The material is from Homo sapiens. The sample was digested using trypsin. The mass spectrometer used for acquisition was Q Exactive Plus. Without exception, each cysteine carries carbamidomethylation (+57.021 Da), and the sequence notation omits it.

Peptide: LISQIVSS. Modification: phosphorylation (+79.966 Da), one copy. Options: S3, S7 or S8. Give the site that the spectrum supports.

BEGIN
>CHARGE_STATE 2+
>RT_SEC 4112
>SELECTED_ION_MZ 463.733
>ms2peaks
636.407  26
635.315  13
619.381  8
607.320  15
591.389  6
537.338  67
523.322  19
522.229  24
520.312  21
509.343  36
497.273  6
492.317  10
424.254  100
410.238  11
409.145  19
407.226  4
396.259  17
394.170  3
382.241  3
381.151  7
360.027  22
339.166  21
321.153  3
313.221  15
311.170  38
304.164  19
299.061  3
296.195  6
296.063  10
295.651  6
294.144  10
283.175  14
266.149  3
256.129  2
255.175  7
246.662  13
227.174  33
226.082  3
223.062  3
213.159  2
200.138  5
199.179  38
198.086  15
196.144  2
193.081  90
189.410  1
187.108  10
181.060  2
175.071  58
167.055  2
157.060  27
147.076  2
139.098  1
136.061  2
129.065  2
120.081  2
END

The location is S3: LIS[+79.9663]QIVSS. The fragment evidence, y(2) at 193.081, b(4) at 522.229 and b(5) at 635.315, agrees with S3 but not with S7. y(2) at 193.081, b(4) at 522.229 and b(5) at 635.315 can be matched with the modification on S3, but not with it on S8.

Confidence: 99%
What each peak is:
175.07,y(2)-H2O
187.11,internal-VS
193.08,y(2)
199.18,a(2)
213.16,internal-IV
227.17,b(2)
296.06,internal-S[+79.9663]Q
296.20,b(3)-H3PO4
394.17,b(3)
409.15,internal-IS[+79.9663]Q
424.25,b(4)-H3PO4
522.23,b(4)
537.34,b(5)-H3PO4
607.32,a(5)
635.32,b(5)
636.41,b(6)-H3PO4